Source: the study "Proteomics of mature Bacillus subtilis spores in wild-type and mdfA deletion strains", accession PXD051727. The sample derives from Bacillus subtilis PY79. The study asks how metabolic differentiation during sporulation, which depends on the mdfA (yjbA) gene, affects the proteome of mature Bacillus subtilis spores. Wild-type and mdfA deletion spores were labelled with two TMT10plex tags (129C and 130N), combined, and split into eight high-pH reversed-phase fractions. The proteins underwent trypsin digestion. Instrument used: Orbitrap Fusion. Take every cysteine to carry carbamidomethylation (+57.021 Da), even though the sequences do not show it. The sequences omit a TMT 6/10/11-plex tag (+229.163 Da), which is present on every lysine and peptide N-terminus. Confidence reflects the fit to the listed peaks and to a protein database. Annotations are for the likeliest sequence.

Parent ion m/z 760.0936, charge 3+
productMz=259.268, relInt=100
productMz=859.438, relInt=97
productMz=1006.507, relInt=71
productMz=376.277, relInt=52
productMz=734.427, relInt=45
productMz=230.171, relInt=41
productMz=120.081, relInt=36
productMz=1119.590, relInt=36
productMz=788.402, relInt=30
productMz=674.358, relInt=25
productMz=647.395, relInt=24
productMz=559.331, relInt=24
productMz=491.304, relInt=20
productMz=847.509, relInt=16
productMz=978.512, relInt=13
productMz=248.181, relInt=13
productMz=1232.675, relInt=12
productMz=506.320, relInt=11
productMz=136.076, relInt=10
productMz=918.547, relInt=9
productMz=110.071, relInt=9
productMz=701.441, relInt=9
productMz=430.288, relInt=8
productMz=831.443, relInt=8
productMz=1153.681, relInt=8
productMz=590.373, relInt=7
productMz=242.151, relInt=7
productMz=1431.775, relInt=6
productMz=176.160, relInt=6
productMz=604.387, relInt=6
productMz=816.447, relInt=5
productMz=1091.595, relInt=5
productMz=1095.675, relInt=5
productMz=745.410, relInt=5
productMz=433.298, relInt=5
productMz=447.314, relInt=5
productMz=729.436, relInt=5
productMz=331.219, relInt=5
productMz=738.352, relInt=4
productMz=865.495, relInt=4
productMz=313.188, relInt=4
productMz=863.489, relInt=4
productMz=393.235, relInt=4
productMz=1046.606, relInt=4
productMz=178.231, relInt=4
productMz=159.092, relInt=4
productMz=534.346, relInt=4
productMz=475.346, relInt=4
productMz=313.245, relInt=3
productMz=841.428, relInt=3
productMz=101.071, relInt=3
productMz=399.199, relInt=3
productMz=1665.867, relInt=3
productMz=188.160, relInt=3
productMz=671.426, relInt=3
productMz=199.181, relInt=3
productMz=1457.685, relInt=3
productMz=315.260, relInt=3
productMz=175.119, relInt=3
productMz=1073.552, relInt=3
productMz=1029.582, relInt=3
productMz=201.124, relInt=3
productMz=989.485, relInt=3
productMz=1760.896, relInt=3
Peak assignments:
* 376.28 = y1+ +K
* 491.30 = y2+ +D
* 590.37 = y3+ +V
* 647.40 = y4+ +G
* 734.43 = y5+ +S
* 847.51 = y6+ +I
* 918.55 = y7+ +A
* 1046.61 = y8+ +Q
* 331.22 = b1+ +T
* 430.29 = b2+ +V
* 559.33 = b3+ +E
* 674.36 = b4+ +D
* 788.40 = b5+ +N
* 859.44 = b6+ +A
* 1006.51 = b7+ +F
* 1119.59 = b8+ +L
* 1232.68 = b9+ +L
* 1431.78 = b11+ +QA
* 1029.58 = y8-NH3+
* 841.43 = b6-H2O+
* 989.49 = b7-NH3+
* 831.44 = a6+
* 978.51 = a7+
* 1091.60 = a8+
* 201.12 = int. IS
* 242.15 = int. LQ
* 313.19 = int. LQA
* 101.07 = imm(Q)
* 120.08 = imm(F)
* 230.17 = cleaved tag
First choice: TVEDNAFLLQAISGVDK (very high)
Error: -1.4 ppm; Explained intensity: 70%; Bond coverage: 16 of 16; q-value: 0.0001; From protein: Glutamyl-tRNA(Gln) amidotransferase subunit A (gatA, O06491); Position in protein: 219-235; Precursor neutral mass: 2277.259 Da; Order not fixed by the main ion series: none